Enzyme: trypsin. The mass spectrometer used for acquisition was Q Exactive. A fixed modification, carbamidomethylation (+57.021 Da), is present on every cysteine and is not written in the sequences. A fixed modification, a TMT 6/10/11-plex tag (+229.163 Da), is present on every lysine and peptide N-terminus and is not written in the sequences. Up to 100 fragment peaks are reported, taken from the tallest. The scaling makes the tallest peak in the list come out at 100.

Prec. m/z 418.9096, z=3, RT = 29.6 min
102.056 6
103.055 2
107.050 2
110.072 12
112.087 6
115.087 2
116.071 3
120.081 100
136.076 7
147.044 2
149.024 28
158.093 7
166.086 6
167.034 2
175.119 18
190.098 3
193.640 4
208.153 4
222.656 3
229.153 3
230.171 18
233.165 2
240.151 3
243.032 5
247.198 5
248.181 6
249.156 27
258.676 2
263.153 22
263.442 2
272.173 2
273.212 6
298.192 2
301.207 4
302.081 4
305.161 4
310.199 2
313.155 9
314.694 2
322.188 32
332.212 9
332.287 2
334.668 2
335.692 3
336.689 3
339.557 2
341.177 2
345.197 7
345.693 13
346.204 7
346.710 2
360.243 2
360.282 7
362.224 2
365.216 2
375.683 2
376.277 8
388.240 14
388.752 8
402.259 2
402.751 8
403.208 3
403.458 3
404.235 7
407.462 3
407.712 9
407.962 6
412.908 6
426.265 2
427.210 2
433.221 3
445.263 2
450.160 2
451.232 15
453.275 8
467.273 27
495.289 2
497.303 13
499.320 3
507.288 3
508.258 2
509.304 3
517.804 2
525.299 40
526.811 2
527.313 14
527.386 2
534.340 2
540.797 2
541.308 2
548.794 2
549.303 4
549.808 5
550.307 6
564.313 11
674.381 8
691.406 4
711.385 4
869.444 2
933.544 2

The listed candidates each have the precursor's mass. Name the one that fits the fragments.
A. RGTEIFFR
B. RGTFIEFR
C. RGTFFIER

Candidate B. In terms of matched b and y ions, the counts are 8 for A, 12 for B and 8 for C.

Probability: 99%
Fragment ions: 175.119 = y1, 322.188 = y2, 451.232 = y3, 564.313 = y4, 711.385 = y5, 869.444 = y7, 193.640 = b1^2, 691.406 = b4, 346.204 = b4^2, 402.751 = b5^2, 933.544 = b6, 467.273 = b6^2, 158.093 = y1-17, 305.161 = y2-17, 433.221 = y3-18, 426.265 = b2-17, 527.313 = b3-17, 674.381 = b4-17, 412.908 = precursor-18^3, 102.056 = imm E, 112.087 = imm R-17, 120.081 = imm F, 230.171 = whole tag